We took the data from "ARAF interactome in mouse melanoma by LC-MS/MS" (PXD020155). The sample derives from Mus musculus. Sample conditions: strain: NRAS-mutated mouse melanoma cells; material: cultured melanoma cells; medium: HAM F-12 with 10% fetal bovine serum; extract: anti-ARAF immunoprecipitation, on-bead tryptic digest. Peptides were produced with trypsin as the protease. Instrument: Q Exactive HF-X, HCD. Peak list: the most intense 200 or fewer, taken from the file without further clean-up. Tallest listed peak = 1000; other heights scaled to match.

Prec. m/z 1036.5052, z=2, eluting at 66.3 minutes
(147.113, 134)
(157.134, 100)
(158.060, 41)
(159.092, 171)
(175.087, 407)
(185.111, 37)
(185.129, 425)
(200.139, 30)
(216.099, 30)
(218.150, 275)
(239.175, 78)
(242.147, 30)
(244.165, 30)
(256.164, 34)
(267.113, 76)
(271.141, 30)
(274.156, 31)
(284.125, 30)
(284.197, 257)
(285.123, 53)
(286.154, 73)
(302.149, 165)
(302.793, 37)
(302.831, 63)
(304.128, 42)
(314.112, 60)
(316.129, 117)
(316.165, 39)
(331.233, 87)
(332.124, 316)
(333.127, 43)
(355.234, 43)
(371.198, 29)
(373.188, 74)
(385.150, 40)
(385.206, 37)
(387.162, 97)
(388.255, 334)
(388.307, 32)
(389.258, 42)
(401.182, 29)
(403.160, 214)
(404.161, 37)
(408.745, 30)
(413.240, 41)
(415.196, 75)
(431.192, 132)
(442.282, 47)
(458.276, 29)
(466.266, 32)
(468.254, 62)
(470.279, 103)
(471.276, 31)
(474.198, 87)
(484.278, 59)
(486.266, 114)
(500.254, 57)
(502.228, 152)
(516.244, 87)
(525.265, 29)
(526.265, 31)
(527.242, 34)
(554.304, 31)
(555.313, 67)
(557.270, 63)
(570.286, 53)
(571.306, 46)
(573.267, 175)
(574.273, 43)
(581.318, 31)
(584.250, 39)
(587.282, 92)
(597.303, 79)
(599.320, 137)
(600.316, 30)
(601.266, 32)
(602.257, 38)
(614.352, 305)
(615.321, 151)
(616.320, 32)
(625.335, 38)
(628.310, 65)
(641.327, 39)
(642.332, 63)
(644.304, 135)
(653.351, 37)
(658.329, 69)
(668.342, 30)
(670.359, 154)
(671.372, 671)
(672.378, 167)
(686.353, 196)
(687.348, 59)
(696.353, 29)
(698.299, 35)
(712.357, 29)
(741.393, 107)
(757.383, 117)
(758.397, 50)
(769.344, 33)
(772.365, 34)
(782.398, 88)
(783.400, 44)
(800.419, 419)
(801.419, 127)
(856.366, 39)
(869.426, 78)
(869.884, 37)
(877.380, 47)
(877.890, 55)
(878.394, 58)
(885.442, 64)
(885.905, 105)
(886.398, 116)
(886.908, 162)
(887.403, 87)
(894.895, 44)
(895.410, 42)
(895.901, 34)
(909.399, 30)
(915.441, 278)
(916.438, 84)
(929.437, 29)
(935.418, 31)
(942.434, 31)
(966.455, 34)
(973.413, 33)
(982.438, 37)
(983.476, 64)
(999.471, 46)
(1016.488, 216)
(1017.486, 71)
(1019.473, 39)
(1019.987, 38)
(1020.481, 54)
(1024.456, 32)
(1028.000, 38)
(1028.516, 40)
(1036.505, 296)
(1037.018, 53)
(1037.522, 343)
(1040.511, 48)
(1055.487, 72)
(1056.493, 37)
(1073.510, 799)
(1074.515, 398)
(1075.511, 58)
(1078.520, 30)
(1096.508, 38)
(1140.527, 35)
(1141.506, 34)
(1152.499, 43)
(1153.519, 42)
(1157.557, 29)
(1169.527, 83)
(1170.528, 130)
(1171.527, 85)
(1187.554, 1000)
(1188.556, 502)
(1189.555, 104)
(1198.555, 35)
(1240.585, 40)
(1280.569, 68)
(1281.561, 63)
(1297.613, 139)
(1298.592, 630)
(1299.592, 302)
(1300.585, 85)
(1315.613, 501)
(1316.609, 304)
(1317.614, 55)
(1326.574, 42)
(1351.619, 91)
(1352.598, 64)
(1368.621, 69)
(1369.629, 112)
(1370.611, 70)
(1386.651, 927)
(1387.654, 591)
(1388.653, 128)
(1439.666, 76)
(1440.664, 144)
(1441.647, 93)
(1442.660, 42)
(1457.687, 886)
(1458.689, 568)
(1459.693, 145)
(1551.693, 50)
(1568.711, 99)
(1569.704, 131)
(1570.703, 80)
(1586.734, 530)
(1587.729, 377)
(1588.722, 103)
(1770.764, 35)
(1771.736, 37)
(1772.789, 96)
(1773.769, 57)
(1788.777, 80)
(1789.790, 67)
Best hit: LAVW[Oxidation]EAAQNGTDEGPEGLAK (moderate)
Neutral mass: 2070.996 Da
What each peak is:
y1+ 147.113
a2+ 157.134
Imm-W 159.092
b2+ 185.129
y2-H2O+ 200.139
y2+ 218.150
int. GLA 242.147
int. AAQ 271.141
int. VW[Oxidation]-CO 274.156
int. EGP 284.125
b3+ 284.197
int. VW[Oxidation] 302.149
int. W[Oxidation]E-CO 304.128
int. W[Oxidation]E-H2O 314.112
y3+ 331.233
int. W[Oxidation]E 332.124
int. W[Oxidation]E isotope 333.127
int. AVW[Oxidation] 373.188
int. W[Oxidation]EA-H2O 385.150
y4+ 388.255
y4+ isotope 389.258
int. W[Oxidation]EA 403.160
int. W[Oxidation]EA isotope 404.161
int. VW[Oxidation]E 431.192
a4+ 458.276
int. W[Oxidation]EAA 474.198
b4+ 486.266
int. AVW[Oxidation]E 502.228
b5-H2O+ 597.303
y6+ 614.352
b6-H2O+ 668.342
y7+ 671.372
y7+ isotope 672.378
b6+ 686.353
b7+ 757.383
y8-H2O+ 782.398
y8-H2O+ isotope 783.400
y8+ 800.419
y8+ isotope 801.419
b8+ 885.442
y17-H2O++ 885.905
y17++ 894.895
y9+ 915.441
y9+ isotope 916.438
y10+ 1016.488
y10+ isotope 1017.486
p++ 1036.505
y11+ 1073.510
y11+ isotope 1074.515
y11+ 2nd isotope 1075.511
b11-NH3+ 1140.527
b11+ 1157.557
y12-NH3+ 1170.528
y12-NH3+ isotope 1171.527
y12+ 1187.554
y12+ isotope 1188.556
y12+ 2nd isotope 1189.555
y13-H2O+ 1297.613
y13-NH3+ 1298.592
y13-NH3+ isotope 1299.592
y13-NH3+ 2nd isotope 1300.585
y13+ 1315.613
y13+ isotope 1316.609
y13+ 2nd isotope 1317.614
y14-NH3+ 1369.629
y14+ 1386.651
y14+ isotope 1387.654
y14+ 2nd isotope 1388.653
y15-H2O+ 1439.666
y15+ 1457.687
y15+ isotope 1458.689
y15+ 2nd isotope 1459.693
y16-H2O+ 1568.711
y16-NH3+ 1569.704
y16-NH3+ isotope 1570.703
y16+ 1586.734
y16+ isotope 1587.729
y16+ 2nd isotope 1588.722